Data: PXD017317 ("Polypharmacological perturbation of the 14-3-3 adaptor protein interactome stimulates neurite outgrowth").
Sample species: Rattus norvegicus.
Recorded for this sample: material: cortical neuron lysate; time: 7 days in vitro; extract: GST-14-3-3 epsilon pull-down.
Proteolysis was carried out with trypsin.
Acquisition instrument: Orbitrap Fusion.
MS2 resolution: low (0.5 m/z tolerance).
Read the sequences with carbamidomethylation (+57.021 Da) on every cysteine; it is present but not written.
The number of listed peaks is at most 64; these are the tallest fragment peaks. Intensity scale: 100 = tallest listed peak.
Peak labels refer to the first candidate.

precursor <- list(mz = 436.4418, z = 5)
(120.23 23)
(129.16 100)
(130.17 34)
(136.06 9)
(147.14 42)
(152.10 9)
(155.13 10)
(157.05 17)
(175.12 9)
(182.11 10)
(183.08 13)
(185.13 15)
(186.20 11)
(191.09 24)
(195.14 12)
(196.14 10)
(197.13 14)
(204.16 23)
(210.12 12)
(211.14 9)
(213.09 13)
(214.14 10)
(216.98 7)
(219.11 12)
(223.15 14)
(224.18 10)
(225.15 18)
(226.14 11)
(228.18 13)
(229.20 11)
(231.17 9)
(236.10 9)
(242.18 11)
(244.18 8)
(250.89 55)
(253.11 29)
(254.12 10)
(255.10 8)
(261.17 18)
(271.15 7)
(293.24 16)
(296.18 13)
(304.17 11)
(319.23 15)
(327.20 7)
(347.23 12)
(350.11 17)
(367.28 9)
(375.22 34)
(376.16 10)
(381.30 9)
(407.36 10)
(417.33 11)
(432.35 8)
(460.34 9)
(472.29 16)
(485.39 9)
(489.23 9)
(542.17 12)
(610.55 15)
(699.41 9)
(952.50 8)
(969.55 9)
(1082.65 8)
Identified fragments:
120.23  imm. F
129.16  y1-H2O
147.14  y1
204.16  y2
225.15  b2-NH3
242.18  b2
296.18  b3-NH3
375.22  y4
376.16  y4 M+1
460.34  b4
485.39  y9 2+
489.23  y5
542.17  y10 2+
610.55  y11 2+
699.41  y7
952.50  y9-NH3
969.55  y9
1082.65  y10
Peptide candidates:
1. IKAFLSSPDHLNRPINGNGK (near certain, 99%)
Modifications: none
Calculated mass: 2177.1705 Da
Precursor mass error: +1.0 ppm
Intensity explained: 37%
Order taken from the database: I1-K2, A3-F4, L5-D9, N12-R13, P14-I15, G17-N18